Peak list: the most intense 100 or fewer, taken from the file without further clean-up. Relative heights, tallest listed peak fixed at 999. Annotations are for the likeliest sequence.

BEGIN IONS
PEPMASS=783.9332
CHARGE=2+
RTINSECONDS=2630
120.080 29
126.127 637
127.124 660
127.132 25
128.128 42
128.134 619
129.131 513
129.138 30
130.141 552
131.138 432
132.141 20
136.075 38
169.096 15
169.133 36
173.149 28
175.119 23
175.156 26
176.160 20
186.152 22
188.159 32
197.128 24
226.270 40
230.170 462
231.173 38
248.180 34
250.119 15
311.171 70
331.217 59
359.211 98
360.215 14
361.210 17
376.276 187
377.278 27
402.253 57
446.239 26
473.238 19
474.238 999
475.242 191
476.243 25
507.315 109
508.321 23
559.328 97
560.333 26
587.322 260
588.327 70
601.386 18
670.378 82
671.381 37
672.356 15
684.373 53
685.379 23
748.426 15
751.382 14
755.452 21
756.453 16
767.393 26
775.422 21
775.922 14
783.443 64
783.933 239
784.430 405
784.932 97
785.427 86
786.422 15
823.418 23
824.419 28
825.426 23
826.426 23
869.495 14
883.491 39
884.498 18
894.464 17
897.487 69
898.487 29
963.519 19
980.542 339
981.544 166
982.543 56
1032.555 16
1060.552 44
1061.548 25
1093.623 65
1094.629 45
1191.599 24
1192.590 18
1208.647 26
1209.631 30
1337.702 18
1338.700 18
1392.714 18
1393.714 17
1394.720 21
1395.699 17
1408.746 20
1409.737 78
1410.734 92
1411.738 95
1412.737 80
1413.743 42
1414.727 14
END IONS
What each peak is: y1 at 376.28, y2 at 507.32, y3 at 670.38, y5 at 883.49, y6 at 980.54, y7 at 1093.62, y8 at 1208.65, b1 at 359.21, b2 at 474.24, b3 at 587.32, b4 at 684.37, b6 at 897.49, b7 at 1060.55, b8 at 1191.60, y4-NH3 at 767.39, y6-NH3 at 963.52, a1 at 331.22, a2 at 446.24, a3 at 559.33, a6 at 869.50, a7 at 1032.56, parent-NH3(2+) at 775.42, parent(2+) at 783.93, internal PV-CO at 169.13, internal PV at 197.13, internal PVN at 311.17, imm. Y at 136.08, intact tag at 230.17, tag reporter at 126.13, tag reporter at 127.12, tag reporter at 127.13, tag reporter at 128.13, tag reporter at 128.13, tag reporter at 129.13, tag reporter at 129.14, tag reporter at 130.14, tag reporter at 131.14, tag reporter M+1 at 132.14, intact tag M+1 at 231.17, b1 M+1 at 360.22, y1 M+1 at 377.28, b2 M+1 at 475.24, b2 M+2 at 476.24, y2 M+1 at 508.32, a3 M+1 at 560.33, b3 M+1 at 588.33, y3 M+1 at 671.38, b4 M+1 at 685.38, parent-NH3(2+) M+1 at 775.92, parent(2+) M+1 at 784.43, parent(2+) M+2 at 784.93, parent(2+) M+3 at 785.43, y5 M+1 at 884.50, b6 M+1 at 898.49, y6 M+1 at 981.54, y6 M+2 at 982.54, b7 M+1 at 1061.55, y7 M+1 at 1094.63
ID: [+229.1629]-EDIPVNYMK[+229.1629]
Confidence: 99%
Monoisotopic mass: 1565.8529 Da; Bonds covered: 7 of 8; Species: Homo sapiens; Residues whose order the peaks leave open: V5-N6

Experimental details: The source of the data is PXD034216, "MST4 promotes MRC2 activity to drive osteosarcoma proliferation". Sample species: Homo sapiens. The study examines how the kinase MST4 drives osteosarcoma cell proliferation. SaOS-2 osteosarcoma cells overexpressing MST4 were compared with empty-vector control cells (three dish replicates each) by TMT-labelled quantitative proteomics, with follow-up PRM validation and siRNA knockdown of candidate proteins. Experimental condition: strain: SaOS-2; material: osteosarcoma cells; tmt mix: MST4 overexpression and empty vector control, three replicates each. Digestion of the proteins employed trypsin. Setup: Orbitrap Fusion, HCD.